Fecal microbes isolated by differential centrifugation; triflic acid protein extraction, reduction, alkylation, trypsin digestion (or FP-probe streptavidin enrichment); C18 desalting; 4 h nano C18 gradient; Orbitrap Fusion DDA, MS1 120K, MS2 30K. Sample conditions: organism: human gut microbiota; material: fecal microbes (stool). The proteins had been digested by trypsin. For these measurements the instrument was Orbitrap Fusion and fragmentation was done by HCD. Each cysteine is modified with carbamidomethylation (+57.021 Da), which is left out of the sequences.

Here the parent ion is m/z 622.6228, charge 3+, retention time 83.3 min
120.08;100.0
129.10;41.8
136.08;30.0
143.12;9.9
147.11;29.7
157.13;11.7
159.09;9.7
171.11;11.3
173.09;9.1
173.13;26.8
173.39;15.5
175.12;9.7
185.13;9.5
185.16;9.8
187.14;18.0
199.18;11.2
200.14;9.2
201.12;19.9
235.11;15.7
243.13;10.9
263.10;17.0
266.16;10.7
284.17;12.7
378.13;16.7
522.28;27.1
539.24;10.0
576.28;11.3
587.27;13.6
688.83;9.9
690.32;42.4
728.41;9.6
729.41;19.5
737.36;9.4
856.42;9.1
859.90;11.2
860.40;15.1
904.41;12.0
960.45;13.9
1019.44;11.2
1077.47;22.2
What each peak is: 147.11 is y1; 284.17 is y2; 576.28 is y4; 690.32 is y5; 904.41 is y7; 1019.44 is y8; 859.90 is y14^2; 263.10 is b2; 378.13 is b3; 1077.47 is b9; 539.24 is b9^2; 129.10 is y1-H2O; 266.16 is y2-H2O; 235.11 is a2; 120.08 is immonium F; 136.08 is immonium Y; 860.40 is y14^2 13C
Proposed sequence: FDDIKDIDDVNEYHK (99%)
Mods: none | Elemental formula: C82H120N20O30 | Theoretical neutral mass: 1864.8479 Da | Mass error: -0.7 ppm | Matched intensity: 57% | Cleavages seen: 10 of 14 | Residues whose order the peaks leave open: I4-I7, E12-Y13